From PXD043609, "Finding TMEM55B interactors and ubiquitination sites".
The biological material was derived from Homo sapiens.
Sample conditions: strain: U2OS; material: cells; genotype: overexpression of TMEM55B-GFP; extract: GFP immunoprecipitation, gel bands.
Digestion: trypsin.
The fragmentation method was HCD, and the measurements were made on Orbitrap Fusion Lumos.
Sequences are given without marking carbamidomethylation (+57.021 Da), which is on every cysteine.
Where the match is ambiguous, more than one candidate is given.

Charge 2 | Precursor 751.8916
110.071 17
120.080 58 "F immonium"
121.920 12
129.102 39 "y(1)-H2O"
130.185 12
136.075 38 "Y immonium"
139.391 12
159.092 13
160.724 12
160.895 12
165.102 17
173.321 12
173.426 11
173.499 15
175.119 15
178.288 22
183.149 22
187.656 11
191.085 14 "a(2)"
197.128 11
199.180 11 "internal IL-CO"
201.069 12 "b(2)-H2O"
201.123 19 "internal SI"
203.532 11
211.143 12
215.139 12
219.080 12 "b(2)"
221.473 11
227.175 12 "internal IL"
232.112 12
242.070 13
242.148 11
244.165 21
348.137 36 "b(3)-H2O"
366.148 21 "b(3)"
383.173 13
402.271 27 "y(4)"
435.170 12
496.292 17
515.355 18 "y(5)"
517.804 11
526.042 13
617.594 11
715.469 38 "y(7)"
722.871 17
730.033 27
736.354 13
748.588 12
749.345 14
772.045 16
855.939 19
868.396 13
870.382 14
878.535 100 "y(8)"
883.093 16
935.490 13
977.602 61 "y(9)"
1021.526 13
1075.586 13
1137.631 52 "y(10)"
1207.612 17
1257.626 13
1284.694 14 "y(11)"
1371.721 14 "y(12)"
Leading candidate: MSFCVYSILGVVK, probability 99%
Formula: C69H111N15O18S2; Mass error: +0.9 ppm; Matched intensity: 48%; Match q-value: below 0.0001; Taxon: Homo sapiens; Order not shown by the fragments: S7-I8, G10-K13